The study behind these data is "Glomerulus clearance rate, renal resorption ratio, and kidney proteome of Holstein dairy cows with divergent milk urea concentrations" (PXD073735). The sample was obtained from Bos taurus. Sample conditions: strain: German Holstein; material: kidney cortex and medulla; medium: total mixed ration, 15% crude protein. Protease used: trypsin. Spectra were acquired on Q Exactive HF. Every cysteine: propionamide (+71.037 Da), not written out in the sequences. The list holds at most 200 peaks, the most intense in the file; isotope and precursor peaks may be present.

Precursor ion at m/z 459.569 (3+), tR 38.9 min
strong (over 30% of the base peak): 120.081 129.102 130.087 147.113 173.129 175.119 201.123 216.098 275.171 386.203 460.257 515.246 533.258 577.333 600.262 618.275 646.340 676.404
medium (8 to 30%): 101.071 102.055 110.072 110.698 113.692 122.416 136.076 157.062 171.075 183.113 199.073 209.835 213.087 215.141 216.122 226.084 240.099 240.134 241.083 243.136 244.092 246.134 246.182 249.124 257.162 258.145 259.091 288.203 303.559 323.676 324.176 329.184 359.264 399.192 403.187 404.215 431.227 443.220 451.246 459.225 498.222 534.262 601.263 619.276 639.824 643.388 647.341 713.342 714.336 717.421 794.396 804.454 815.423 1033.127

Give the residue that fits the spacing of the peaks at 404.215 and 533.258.
The match is glutamate (E): gap 129.043, residue mass 129.043.

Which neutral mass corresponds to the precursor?
1375.685 Da, from (m/z − 1.00728) × 3.

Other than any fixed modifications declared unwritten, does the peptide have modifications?
No, nothing to report.

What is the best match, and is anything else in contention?
QSLSSDIIEEQK (0.99)

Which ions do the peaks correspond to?
ion	m/z
a1	101.071
E immonium	102.055
y1-H2O	129.102
y1-NH3	130.087
y1	147.113
int(SL-CO)	173.129
int(SL-H2O)	183.113
b2-NH3	199.073
int(SL)	201.123
int(IE-CO)	215.141
b2	216.098
int(EE-H2O)	241.083
int(IE)	243.136
y2-H2O	257.162
y2-NH3	258.145
int(EE)	259.091
y2	275.171
y5 2+	323.676
y5 2+ 13C	324.176
b3	329.184
y3-H2O	386.203
b4-NH3	399.192
y3	404.215
y4-H2O	515.246
y4	533.258
y4 13C	534.262
b6-H2O	600.262
b6-H2O 13C	601.263
b6	618.275
b6 13C	619.276
y5	646.340
y5 13C	647.341
b7-H2O	713.342
b7-NH3	714.336

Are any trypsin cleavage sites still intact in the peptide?
No.